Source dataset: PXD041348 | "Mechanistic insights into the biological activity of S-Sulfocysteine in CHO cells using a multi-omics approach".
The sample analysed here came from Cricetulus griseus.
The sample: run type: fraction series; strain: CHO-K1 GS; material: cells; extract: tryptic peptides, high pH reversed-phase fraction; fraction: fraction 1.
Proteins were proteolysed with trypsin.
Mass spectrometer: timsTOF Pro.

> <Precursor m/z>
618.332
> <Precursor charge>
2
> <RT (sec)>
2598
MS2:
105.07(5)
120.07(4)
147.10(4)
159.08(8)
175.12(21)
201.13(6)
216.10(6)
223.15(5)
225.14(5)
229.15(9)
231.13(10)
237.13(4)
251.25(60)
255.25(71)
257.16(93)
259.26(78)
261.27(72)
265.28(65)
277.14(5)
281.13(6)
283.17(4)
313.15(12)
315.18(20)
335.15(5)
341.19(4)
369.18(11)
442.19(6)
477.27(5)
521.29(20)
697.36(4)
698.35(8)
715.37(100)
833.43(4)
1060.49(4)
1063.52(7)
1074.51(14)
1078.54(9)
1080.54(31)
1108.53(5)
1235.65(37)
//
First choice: [+304.2071]-TDPSQEVR (confidence 0.90)
Calculated mass: 1234.6478 Da
Intensity explained: 36%
Bond coverage: 3 of 7
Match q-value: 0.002
Fragment assignments: y6 715.37 | y2-NH3 257.16 | precursor 1235.65 | y1 175.12 | b2 521.29 | internal PSQ 313.15 | y6-NH3 698.35 | internal PSQE 442.19 | y6-H2O 697.36 | b5 833.43